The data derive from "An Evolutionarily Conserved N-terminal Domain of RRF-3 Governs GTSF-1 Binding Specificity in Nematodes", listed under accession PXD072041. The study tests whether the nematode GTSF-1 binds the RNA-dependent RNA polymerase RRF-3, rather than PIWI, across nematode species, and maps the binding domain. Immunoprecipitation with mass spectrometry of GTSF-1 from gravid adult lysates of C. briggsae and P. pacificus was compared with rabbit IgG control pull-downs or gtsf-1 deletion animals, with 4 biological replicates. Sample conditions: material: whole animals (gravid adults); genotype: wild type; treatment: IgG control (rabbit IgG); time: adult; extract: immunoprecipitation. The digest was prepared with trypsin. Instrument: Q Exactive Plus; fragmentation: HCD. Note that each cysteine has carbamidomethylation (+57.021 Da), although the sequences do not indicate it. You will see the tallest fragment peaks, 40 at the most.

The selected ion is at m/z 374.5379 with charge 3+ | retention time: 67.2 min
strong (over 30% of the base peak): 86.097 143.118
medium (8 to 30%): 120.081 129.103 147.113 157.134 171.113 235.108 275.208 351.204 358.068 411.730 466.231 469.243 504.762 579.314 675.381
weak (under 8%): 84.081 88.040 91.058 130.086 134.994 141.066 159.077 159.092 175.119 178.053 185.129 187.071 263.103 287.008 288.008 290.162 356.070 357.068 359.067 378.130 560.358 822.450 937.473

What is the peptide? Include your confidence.
LADFDWVKK
P(correct): 99%

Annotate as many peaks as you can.
147.113 -> y1, 275.208 -> y2, 560.358 -> y4, 675.381 -> y5, 822.450 -> y6, 411.730 -> y6^2, 937.473 -> y7, 469.243 -> y7^2, 504.762 -> y8^2, 185.129 -> b2, 129.103 -> y1-18, 130.086 -> y1-17, 157.134 -> a2, 159.077 -> AD-28 internal, 187.071 -> AD internal, 235.108 -> DF-28 internal, 263.103 -> DF internal, 378.130 -> DFD internal, 84.081 -> K-17 immonium, 86.097 -> L/I immonium, 88.040 -> D immonium, 120.081 -> F immonium, 159.092 -> W immonium